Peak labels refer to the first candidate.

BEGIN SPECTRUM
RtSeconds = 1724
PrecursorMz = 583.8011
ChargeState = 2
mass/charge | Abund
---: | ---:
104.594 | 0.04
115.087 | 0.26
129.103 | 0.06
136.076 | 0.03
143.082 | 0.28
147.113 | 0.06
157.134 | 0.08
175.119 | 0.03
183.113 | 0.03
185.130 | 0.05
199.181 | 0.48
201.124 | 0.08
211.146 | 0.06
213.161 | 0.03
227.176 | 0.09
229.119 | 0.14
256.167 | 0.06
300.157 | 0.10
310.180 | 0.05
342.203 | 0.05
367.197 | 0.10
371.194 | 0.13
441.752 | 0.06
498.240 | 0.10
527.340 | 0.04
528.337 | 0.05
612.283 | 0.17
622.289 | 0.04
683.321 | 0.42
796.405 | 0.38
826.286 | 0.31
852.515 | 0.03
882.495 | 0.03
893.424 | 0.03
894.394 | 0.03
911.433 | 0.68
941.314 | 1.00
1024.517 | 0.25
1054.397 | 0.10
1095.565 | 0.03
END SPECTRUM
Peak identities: 911.433 [y8]; 683.321 [y6]; 796.405 [y7]; 143.082 [b2]; 115.087 [a2]; 1024.517 [y9]; 612.283 [y5]; 229.119 [int(LD)]; 371.194 [b4]; 300.157 [int(ALD)]; 367.197 [y3]; 498.240 [y4]; 201.124 [int(LD-CO)]; 157.134 [int(AL-CO)]; 129.103 [y1-H2O]; 256.167 [b3]; 147.113 [y1]; 310.180 [y2]; 185.130 [int(AL)]; 342.203 [int(LDL)]; 893.424 [y8-H2O]; 136.076 [immonium Y]; 1095.565 [y10]
What it could be: {"AALDLANMGYK": 0.99}
Formula: C51H83N13O16S | Calculated mass: 1165.5801 Da | Precursor mass error: +6.4 ppm | Share of listed intensity explained: 60% | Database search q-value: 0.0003 | Precursor neutral mass: 1165.588 Da | Specificity: one end was not made by the enzyme | Stretches of unproven order: none

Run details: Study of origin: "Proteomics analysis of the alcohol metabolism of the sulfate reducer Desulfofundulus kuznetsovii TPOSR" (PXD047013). Sample species: Desulfofundulus sp. TPOSR. Digestion enzyme: trypsin. The instrument was Orbitrap Exploris 480, and the fragmentation method was HCD.